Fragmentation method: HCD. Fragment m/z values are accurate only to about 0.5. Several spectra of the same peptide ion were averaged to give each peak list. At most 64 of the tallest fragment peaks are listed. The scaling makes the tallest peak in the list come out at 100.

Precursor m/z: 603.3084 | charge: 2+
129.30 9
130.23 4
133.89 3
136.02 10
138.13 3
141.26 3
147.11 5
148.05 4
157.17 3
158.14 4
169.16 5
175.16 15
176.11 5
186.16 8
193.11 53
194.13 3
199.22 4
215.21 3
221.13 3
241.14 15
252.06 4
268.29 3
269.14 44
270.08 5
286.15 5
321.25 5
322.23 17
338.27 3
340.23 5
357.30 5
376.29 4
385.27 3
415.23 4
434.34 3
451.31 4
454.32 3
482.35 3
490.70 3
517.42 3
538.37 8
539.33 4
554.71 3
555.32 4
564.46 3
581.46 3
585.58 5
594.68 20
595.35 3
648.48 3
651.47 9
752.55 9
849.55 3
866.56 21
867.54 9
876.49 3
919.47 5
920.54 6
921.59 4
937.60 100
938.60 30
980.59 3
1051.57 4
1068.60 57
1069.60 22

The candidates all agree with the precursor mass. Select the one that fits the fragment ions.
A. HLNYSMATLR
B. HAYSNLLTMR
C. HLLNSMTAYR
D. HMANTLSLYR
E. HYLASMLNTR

D, which is HMANTLSLYR.

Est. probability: 99%
Explained peaks: y1 +R 175.16, y2 +Y 338.27, y3 +L 451.31, y4 +S 538.37, y5 +L 651.47, y6 +T 752.55, y7 +N 866.56, y8 +A 937.60, y9 +M 1068.60, b2 +HM 269.14, b3 +A 340.23, b4 +N 454.32, b5 +T 555.32, y1-18 157.17, y1-17 158.14, y2-17 321.25, y7-17 849.55, y8-17 920.54, y9-17 1051.57, b3-18 322.23, a2 241.14, precursor-18^2 594.68, imm(Y) 136.02, y7 iso1 867.54, y8-17 iso1 921.59, y8 iso1 938.60, y9 iso1 1069.60